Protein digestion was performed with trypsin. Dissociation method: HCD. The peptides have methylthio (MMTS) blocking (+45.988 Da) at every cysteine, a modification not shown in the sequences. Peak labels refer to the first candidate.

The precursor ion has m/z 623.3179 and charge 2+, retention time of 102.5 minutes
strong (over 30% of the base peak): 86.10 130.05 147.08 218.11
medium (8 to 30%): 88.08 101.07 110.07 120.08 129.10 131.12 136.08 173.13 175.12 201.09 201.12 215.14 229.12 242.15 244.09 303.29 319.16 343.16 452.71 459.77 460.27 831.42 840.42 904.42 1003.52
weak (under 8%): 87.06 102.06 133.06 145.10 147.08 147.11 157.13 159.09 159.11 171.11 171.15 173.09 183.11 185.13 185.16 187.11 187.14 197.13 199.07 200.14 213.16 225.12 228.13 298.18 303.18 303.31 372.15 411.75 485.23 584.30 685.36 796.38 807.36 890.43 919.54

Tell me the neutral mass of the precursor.
1244.621 Da; that is (m/z − 1.00728) times 2.

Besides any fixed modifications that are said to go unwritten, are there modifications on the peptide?
No, nothing to report.

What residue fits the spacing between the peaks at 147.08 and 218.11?
The observed gap, 71.03, agrees with the residue mass of alanine (A), 71.04.

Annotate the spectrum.
immonium L/I 86.10
immonium N 87.06
immonium Q 101.07
immonium E 102.06
y1-NH3 130.05
int(TA-CO) 145.10
y1 147.08
int(TA) 173.09
int(TL-CO) 187.14
int(TL-H2O) 197.13
y2-NH3 201.09
int(EV-CO) 201.12
int(TL) 215.14
y2 218.11
b2-NH3 225.12
int(EV) 229.12
b2 242.15
int(NE) 244.09
y3 319.16
int(NEV) 343.16
int(QNE) 372.15
b4 485.23
b5 584.30
b7-H2O 796.38

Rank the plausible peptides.
LQNEVETLTAQ, probability 99%

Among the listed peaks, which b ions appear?
b2, b4 and b5.